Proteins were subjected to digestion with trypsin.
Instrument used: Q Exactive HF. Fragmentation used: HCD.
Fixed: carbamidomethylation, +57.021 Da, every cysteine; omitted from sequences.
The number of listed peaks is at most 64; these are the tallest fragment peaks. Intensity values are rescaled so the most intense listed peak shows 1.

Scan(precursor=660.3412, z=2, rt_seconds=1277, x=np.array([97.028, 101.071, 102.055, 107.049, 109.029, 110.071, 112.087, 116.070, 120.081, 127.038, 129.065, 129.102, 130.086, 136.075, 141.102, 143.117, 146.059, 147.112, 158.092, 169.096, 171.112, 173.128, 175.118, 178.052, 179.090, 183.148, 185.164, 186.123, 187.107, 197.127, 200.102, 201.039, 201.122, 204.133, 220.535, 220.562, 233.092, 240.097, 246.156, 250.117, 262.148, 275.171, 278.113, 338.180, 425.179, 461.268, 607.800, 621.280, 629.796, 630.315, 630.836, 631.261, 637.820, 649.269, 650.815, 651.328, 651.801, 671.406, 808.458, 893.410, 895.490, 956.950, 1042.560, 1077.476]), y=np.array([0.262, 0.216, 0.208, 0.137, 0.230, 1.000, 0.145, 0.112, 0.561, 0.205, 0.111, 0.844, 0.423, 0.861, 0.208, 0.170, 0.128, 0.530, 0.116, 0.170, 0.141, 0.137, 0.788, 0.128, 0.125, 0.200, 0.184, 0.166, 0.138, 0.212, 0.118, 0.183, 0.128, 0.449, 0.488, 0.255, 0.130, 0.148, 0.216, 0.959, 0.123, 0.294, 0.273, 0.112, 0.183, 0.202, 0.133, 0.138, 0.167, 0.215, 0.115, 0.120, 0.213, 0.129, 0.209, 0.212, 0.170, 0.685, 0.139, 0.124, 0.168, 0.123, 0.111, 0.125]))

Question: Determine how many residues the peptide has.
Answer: Peptide length = 12 residues.

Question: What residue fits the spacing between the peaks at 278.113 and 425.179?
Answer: The interval measures 147.066 and matches phenylalanine (F), residue mass 147.068.

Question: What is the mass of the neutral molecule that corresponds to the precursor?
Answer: The value is 1318.668 Da, the product of (m/z − 1.00728) and 2.

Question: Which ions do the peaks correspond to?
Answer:
| m/z | ion |
|---|---|
| 147.11 | y1 +K |
| 204.13 | y2 +G |
| 275.17 | y3 +A |
| 461.27 | y5 +SV |
| 671.41 | y7 +PI |
| 808.46 | y8 +H |
| 895.49 | y9 +S |
| 1042.56 | y10 +F |
| 278.11 | b2 +NY |
| 425.18 | b3 +F |
| 649.27 | b5 +SH |
| 129.10 | y1-H2O |
| 130.09 | y1-NH3 |
| 186.12 | y2-H2O |
| 187.11 | y2-NH3 |
| 631.26 | b5-H2O |
| 250.12 | a2 |
| 651.33 | parent-H2O++ |
| 101.07 | internal AG-CO |
| 129.07 | internal AG |
| 143.12 | internal VA-CO |
| 171.11 | internal VA |
| 173.13 | internal IS-CO |
| 201.12 | internal IS |
| 110.07 | imm. H |
| 120.08 | imm. F |
| 136.08 | imm. Y |

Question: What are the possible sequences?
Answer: NYFSHPISVAGK - 99%

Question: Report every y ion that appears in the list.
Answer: y1, y2, y3, y5, y7, y8, y9 and y10.

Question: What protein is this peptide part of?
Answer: Merozoite surface protein P41 (PF41, Q8I1Y0), residues 253 to 264.

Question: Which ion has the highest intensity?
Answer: The peak at m/z 110.071 is the ion imm. H, which here means the immonium ion of histidine.

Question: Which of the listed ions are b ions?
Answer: b2, b3 and b5.